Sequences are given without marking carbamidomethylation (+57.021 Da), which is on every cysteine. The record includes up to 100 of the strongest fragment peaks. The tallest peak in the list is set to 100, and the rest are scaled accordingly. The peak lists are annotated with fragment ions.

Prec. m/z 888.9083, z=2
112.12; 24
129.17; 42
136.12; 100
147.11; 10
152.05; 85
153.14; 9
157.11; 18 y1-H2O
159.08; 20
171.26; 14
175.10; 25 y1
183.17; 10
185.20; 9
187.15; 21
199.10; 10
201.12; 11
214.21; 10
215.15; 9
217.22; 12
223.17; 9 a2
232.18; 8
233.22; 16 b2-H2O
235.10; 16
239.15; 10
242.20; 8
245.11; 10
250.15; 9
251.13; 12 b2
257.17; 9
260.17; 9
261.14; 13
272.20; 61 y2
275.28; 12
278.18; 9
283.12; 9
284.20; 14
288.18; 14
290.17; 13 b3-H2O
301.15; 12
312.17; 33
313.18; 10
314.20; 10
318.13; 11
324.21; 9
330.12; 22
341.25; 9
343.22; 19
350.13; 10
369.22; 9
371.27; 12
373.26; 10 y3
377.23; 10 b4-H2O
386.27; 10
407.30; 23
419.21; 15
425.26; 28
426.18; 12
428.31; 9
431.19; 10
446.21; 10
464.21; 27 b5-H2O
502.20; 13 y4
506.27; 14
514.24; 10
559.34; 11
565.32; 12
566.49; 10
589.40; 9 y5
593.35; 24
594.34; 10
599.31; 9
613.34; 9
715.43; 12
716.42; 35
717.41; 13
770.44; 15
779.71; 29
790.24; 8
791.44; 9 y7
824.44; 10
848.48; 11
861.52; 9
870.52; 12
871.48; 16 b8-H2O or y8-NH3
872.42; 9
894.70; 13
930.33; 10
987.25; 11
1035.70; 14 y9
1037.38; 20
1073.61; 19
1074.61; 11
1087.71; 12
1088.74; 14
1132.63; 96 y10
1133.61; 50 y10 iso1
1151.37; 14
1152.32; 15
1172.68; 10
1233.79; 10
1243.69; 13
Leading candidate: YSGSSYPFPTTSETPR
Match confidence: near certain, 99%
Formula: C79H113N19O28; Matched intensity: 24%; Bonds covered: 9 of 15; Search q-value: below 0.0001; Protein: Type 1 fimbrin D-mannose specific adhesin (fimH, P08191); Precursor neutral mass: 1775.802 Da; Residues the ladder does not order: Y1-S2, G3-Y6, F8-P9

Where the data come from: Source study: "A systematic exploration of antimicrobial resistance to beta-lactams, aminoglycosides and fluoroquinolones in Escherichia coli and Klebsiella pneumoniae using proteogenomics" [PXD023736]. Sample: Escherichia coli. Clinical Escherichia coli and Klebsiella pneumoniae isolates were profiled by whole genome sequencing, broth microdilution susceptibility testing and shotgun proteomics to see which antimicrobial resistance proteins can be detected by LC-MS/MS and explain resistance to beta-lactams, aminoglycosides and fluoroquinolones. Protein abundances, including porins, were compared between resistant and susceptible isolates. Sample details: material: cell pellet; medium: Mueller-Hinton II broth; time: overnight culture. Enzyme: trypsin. Fragmentation: HCD; instrument: Orbitrap Fusion Lumos. Fragment tolerance: 0.5 m/z.